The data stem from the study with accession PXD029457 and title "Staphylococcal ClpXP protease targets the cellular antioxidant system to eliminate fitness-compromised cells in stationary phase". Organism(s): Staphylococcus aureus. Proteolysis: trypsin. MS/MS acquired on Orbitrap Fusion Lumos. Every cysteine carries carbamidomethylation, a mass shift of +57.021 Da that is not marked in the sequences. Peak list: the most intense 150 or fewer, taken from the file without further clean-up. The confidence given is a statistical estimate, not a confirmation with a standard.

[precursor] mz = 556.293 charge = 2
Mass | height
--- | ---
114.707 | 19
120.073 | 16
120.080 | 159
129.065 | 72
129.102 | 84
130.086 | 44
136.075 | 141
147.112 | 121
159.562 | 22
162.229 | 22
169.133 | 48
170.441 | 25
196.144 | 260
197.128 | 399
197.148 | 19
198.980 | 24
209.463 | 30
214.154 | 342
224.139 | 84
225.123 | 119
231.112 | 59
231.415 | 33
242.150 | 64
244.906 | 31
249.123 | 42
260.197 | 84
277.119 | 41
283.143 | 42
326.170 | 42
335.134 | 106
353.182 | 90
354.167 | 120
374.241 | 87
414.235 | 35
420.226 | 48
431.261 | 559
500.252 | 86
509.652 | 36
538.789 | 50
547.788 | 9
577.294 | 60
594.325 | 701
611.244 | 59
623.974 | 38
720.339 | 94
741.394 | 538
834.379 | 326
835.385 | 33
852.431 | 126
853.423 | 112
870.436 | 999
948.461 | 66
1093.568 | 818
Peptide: QIEFYGNLK
ID confidence: 99%
Mods: none | Matched intensity: 69% | Precursor neutral mass: 1110.571 Da | Order taken from the database: Q1-I2
Fragment assignments:
147.112: y1 +K
260.197: y2 +L
374.241: y3 +N
431.261: y4 +G
594.325: y5 +Y
741.394: y6 +F
870.436: y7 +E
242.150: b2 +QI
129.102: y1-H2O
130.086: y1-NH3
414.235: y4-NH3
577.294: y5-NH3
852.431: y7-H2O
224.139: b2-H2O
225.123: b2-NH3
353.182: b3-H2O
354.167: b3-NH3
500.252: b4-H2O
720.339: b6-H2O
834.379: b7-H2O
214.154: a2
249.123: int EF-CO
277.119: int EF
335.134: int YGN
120.080: imm F
136.075: imm Y
835.385: b7-H2O isotope